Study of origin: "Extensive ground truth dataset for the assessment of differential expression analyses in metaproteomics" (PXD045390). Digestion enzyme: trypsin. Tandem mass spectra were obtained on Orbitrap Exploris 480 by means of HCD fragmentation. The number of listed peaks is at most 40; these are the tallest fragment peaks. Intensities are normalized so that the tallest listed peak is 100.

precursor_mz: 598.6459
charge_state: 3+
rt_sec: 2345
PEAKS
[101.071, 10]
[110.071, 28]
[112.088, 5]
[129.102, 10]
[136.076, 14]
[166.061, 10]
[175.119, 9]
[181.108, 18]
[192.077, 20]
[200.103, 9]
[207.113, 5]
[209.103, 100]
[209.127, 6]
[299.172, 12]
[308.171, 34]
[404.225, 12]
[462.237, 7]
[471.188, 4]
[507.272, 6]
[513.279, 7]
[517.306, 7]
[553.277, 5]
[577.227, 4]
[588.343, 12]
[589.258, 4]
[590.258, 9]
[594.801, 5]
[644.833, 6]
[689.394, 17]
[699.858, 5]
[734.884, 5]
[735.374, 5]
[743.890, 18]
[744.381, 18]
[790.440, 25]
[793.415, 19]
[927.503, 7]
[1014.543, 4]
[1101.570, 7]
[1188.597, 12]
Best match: AHVAQVSSSHTTALGTAR [99%]
Modifications: none
Calculated monoisotopic mass: 1792.9180 Da
Error: -1.2 ppm
Share of listed intensity explained: 76%
Cleavages seen: 13 of 17
Observed mass: 1792.916 Da
Order not fixed by the main ion series: A1-H2, A4-Q5, G15-A17
Assigned peaks: b2+ 209.103, b3+ 308.171, immonium H 110.071, y8+ 790.440, y16++ 793.415, a2+ 181.108, y15++ 743.890, y7+ 689.394, int VAQ 299.172, y6+ 588.343, y4+ 404.225, y12+ 1188.597, immonium Q 101.071, int AQ 200.103, y1+ 175.119, y5+ 517.306, y11+ 1101.570, y9+ 927.503, b5+ 507.272, immonium R-NH3 112.088, y14-NH3++ 699.858, y15-NH3++ 735.374, y15-H2O++ 734.884, y12++ 594.801, b11++ 553.277, y10+ 1014.543